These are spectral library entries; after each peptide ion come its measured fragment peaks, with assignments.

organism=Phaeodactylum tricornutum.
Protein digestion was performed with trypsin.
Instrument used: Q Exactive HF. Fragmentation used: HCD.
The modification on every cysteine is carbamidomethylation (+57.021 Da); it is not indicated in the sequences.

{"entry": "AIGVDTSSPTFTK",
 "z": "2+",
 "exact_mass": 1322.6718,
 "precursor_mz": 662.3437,
 "ions": [[101.071, 6], [102.055, 6], [120.081, 100, "imm(F)"], [129.102, 42, "y1-H2O+"], [130.086, 9, "y1-NH3+"], [136.076, 27], [147.113, 16, "y1+"], [157.097, 8], [157.134, 60, "a2+"], [173.092, 6], [175.119, 11], [183.113, 8], [185.128, 27, "b2+"], [200.103, 6], [201.087, 5], [201.123, 23], [204.134, 5], [215.139, 18], [219.149, 71], [229.118, 5], [233.165, 43], [242.150, 23, "b3+"], [243.132, 16], [247.144, 52], [248.158, 7, "y2+"], [258.109, 6], [261.158, 27], [271.140, 5], [272.124, 6, "internal GVD"], [279.097, 6], [284.123, 5], [313.223, 7], [314.171, 7], [329.147, 6], [355.162, 5], [362.204, 22], [363.201, 5], [390.202, 6], [400.181, 5], [433.240, 18], [492.256, 13], [562.284, 11], [579.289, 16], [593.332, 23, "y5+"], [673.323, 7], [680.364, 8, "y6+"], [690.345, 8], [691.359, 9], [692.373, 11], [761.376, 16], [767.396, 9, "y7+"], [820.427, 7], [832.418, 20], [834.413, 6], [868.439, 10, "y8+"], [935.463, 11], [943.446, 6], [961.455, 18], [983.467, 15, "y9+"], [1074.537, 6], [1075.546, 9], [1098.517, 10], [1139.559, 11, "y11+"], [1140.546, 5]]}
Assignment confidence: high, 99%

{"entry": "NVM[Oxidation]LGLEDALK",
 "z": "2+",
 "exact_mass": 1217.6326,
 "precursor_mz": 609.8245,
 "ions": [[101.071, 5], [102.055, 7, "imm(E)"], [110.072, 35], [120.081, 55], [127.087, 16], [129.102, 47, "y1-H2O+"], [130.086, 24, "y1-NH3+"], [131.118, 5], [136.076, 52], [141.102, 7], [143.082, 6], [147.113, 26, "y1+"], [157.134, 59], [158.093, 7], [166.086, 5], [167.056, 7], [169.098, 19], [169.133, 7], [174.056, 5], [175.119, 48], [185.056, 5], [185.128, 24], [186.123, 67, "a2+"], [187.144, 16], [201.124, 17], [202.083, 7], [204.134, 9], [214.119, 9, "b2+"], [215.139, 7], [225.124, 7], [226.083, 5], [226.118, 5], [233.130, 8], [233.167, 5], [239.095, 38], [244.092, 8], [246.156, 6], [260.197, 7, "y2+"], [285.009, 33], [299.062, 30], [302.184, 17], [307.153, 6], [331.125, 10], [331.235, 10, "y3+"], [355.070, 100], [376.160, 5], [402.161, 6], [418.997, 8], [446.261, 7, "y4+"], [476.283, 20], [518.235, 5], [562.339, 5], [576.313, 8], [589.369, 42], [617.304, 5], [702.449, 29], [745.410, 33, "y7+"], [831.496, 8], [858.497, 9, "y8+"], [941.528, 7, "y9-CH4SO+"], [945.519, 7], [1032.570, 27], [1033.559, 16], [1180.491, 5]]}
Assignment confidence: high, 99%

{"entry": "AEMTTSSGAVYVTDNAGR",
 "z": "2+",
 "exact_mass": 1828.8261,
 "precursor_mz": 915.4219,
 "ions": [[104.053, 18, "imm(M)"], [114.234, 8], [129.102, 53], [136.076, 10, "imm(Y)"], [147.112, 9], [169.096, 8], [173.092, 35, "a2+"], [175.119, 35, "y1+"], [185.092, 12], [201.087, 81, "b2+"], [210.485, 8], [215.085, 10, "internal MT-H2O"], [233.095, 16, "internal MT"], [298.123, 9], [302.201, 10], [344.125, 8], [369.210, 8], [415.161, 11, "b4-H2O+"], [417.220, 85, "y4+"], [516.211, 13, "b5-H2O+"], [633.293, 47, "y6+"], [732.361, 34, "y7+"], [783.796, 8], [796.871, 9], [895.423, 100, "y8+"], [982.669, 9], [994.486, 57, "y9+"], [1065.521, 16, "y10+"], [1122.557, 54, "y11+"], [1209.579, 60, "y12+"], [1296.615, 74, "y13+"], [1397.644, 47, "y14+"], [1398.681, 17], [1488.730, 18], [1499.705, 13]]}
Assignment confidence: high, 99%

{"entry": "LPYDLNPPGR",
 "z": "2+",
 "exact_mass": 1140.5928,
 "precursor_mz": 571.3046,
 "ions": [[101.072, 5], [102.055, 4], [110.072, 4], [110.728, 2], [120.081, 5], [129.102, 16], [130.086, 4], [136.076, 16, "imm(Y)"], [141.102, 5], [143.119, 3], [145.097, 21], [147.113, 10], [151.879, 2], [157.134, 10], [158.093, 3, "y1-NH3+"], [169.097, 5], [171.114, 5], [173.092, 53], [175.119, 13, "y1+"], [183.149, 9, "a2+"], [185.129, 9], [185.163, 2], [200.102, 2], [211.144, 4, "b2+"], [216.135, 3], [219.116, 9], [226.119, 9], [227.177, 2], [233.129, 10], [241.154, 9], [261.123, 3], [268.163, 4], [270.147, 3], [284.197, 2], [286.177, 46], [302.194, 2], [351.199, 3], [376.152, 13], [392.768, 35], [398.239, 13], [399.234, 3], [409.220, 4, "y4-NH3+"], [426.244, 25, "y4+"], [428.284, 4], [521.245, 3], [540.290, 10, "y5+"], [574.332, 5], [604.304, 3], [616.440, 10], [653.368, 15, "y6+"], [656.435, 4], [687.477, 19], [702.385, 4], [717.382, 2], [725.463, 4], [768.401, 11, "y7+"], [784.528, 100], [815.476, 4], [855.559, 15], [931.468, 11, "y8+"], [968.645, 3], [1028.513, 2, "y9+"]]}
Assignment confidence: high, 99%